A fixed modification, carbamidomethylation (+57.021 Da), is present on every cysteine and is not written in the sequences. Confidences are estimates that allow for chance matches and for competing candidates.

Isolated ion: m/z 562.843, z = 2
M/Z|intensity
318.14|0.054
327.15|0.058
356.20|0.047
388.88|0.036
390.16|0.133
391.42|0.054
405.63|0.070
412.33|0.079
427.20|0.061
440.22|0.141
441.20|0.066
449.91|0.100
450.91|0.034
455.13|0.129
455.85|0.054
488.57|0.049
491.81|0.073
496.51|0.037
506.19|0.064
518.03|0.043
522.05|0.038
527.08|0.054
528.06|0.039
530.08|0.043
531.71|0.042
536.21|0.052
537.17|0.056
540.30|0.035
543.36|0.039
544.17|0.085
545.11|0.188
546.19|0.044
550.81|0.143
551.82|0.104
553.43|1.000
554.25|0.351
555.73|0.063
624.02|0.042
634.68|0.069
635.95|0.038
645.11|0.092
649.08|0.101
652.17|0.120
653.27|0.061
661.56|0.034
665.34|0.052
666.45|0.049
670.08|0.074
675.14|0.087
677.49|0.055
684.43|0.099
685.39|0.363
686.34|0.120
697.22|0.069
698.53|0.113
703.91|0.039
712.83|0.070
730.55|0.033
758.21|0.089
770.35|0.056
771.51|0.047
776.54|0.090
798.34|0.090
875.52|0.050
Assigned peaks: 327.15 = b4, 440.22 = b5, 537.17 = b6, 553.43 = precursor-H2O++, 685.39 = y6, 686.34 = y6 M+1, 798.34 = y7
Proposed sequence: AALALPTQLAR (high)
Modifications: none
Bond coverage: 3 of 10
Taxon: Ceratopteris richardii

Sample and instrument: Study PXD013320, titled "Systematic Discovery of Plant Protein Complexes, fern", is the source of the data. The sample was taken from Ceratopteris richardii. Sample details: run type: fraction series; material: frond extract; extract: native extract, size exclusion chromatography. The sample was digested using trypsin. The experiment used Orbitrap Fusion as its mass spectrometer. The fragment scans are low resolution (about ±0.5 m/z).